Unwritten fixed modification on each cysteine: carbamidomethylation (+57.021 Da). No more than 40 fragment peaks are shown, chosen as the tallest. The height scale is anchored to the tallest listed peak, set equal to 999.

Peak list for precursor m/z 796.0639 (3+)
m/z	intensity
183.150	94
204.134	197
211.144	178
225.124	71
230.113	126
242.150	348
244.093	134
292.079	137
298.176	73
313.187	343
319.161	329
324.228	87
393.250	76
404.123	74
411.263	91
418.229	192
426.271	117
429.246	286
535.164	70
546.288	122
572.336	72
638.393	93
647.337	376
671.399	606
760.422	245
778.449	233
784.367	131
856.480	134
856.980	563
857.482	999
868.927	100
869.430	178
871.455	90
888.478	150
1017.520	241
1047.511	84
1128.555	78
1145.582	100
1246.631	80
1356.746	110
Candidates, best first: {"IQAIENDLDQTQEQLTQVN(deam)GK": "99%"}
Mods: deamidation on N19 | Error: +1.6 ppm | Intensity explained: 39% | Bond coverage: 13 of 20 | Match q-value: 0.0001
Marked peaks:
183.150	94	?
204.134	197	y2
211.144	178	?
225.124	71	b2-NH3
230.113	126	?
242.150	348	b2
244.093	134	?
292.079	137	?
298.176	73	?
313.187	343	b3
319.161	329	y3
324.228	87	?
393.250	76	?
404.123	74	?
411.263	91	?
418.229	192	y4
426.271	117	b4
429.246	286	?
535.164	70	?
546.288	122	y5
572.336	72	?
638.393	93	?
647.337	376	y6
671.399	606	?
760.422	245	y7
778.449	233	?
784.367	131	?
856.480	134	?
856.980	563	?
857.482	999	?
868.927	100	?
869.430	178	?
871.455	90	y8-NH3
888.478	150	y8
1017.520	241	y9
1047.511	84	?
1128.555	78	y10-NH3
1145.582	100	y10
1246.631	80	y11
1356.746	110	?

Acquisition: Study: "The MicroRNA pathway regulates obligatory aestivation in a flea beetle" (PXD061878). Material from Psylliodes chrysocephalus was analysed. Sample details: material: whole body, adult females (pool of 4). Proteolytic enzyme: trypsin. MS2 spectra: HCD, acquired on Q Exactive.